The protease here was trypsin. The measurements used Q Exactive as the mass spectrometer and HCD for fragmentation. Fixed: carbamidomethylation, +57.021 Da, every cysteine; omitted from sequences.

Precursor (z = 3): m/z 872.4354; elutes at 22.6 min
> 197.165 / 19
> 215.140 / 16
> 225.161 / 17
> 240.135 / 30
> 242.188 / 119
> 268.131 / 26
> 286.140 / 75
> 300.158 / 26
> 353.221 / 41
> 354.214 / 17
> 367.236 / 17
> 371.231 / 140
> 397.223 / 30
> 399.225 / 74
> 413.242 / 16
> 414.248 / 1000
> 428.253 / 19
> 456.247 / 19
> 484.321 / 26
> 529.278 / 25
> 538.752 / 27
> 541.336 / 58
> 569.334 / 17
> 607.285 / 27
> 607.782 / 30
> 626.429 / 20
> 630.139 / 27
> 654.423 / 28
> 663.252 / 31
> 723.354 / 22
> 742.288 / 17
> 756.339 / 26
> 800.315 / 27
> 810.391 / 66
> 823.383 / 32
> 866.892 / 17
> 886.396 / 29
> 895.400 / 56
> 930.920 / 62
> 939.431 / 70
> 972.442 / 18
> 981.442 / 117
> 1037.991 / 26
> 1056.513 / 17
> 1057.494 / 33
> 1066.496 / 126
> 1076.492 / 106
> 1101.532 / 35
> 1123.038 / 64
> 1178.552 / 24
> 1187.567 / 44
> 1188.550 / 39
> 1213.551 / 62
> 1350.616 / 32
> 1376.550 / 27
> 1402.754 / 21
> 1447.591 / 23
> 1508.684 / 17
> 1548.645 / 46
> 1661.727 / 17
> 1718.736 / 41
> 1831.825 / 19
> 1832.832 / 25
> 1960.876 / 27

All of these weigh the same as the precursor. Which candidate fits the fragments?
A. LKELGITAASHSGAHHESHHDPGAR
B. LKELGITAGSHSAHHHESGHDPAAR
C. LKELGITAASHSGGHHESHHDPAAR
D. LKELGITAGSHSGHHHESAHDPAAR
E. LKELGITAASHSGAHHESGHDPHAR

B, peptide LKELGITAGSHSAHHHESGHDPAAR.

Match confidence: high, 99%
Fragment ions: y4 (414.248), y5 (529.278), y7 (723.354), y8 (810.391), y9 (939.431), y10 (1076.492), y10++ (538.752), y11 (1213.551), y11++ (607.285), y12 (1350.616), y14 (1508.684), y15++ (823.383), y16++ (866.892), y17++ (895.400), y18++ (930.920), y19++ (981.442), y20++ (1037.991), y21++ (1066.496), y22++ (1123.038), y23++ (1187.567), b2 (242.188), b3 (371.231), b4 (484.321), b5 (541.336), b6 (654.423), b14 (1402.754), b21++ (1101.532), y4-NH3 (397.223), y17-H2O++ (886.396), y19-H2O++ (972.442), y21-H2O++ (1057.494), y23-H2O++ (1178.552), b2-NH3 (225.161), b3-H2O (353.221), a6 (626.429), internal-IT (215.140), internal-PAA (240.135), internal-ELG (300.158), internal-ELGI (413.242), internal-KELG (428.253), y11++ isotope (607.782)